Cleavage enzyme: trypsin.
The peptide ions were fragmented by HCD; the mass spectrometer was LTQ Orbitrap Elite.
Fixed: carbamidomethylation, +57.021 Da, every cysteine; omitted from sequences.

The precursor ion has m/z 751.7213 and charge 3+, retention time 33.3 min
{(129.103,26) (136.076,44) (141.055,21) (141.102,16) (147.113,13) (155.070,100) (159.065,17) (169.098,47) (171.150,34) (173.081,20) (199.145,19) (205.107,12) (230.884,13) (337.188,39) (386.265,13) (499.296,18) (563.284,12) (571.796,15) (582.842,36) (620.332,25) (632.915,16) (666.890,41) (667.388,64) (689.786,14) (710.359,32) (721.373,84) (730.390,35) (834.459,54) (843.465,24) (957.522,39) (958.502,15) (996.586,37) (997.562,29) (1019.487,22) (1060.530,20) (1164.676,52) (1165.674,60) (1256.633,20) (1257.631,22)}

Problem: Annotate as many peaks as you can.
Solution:
- y1, 147.113
- y6, 620.332
- y7, 721.373
- y8, 834.459
- b2, 199.145
- b6, 730.390
- b7, 843.465
- b8, 957.522
- b10 2+, 571.796
- b11, 1256.633
- b12 2+, 710.359
- y1-H2O, 129.103
- y18-NH3 2+, 1019.487
- b10-NH3 2+, 563.284
- a2, 171.150
- imm. Y, 136.076
- b11 iso1, 1257.631

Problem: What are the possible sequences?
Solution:
1. VVYRPDINQGNYLTSTDVAK (high, 99%)

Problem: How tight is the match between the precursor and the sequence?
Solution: By calculation the m/z is 751.7218, which means an error of -0.7 ppm.

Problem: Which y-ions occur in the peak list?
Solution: y1, y6, y7 and y8.

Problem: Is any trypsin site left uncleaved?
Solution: Missed sites: 0.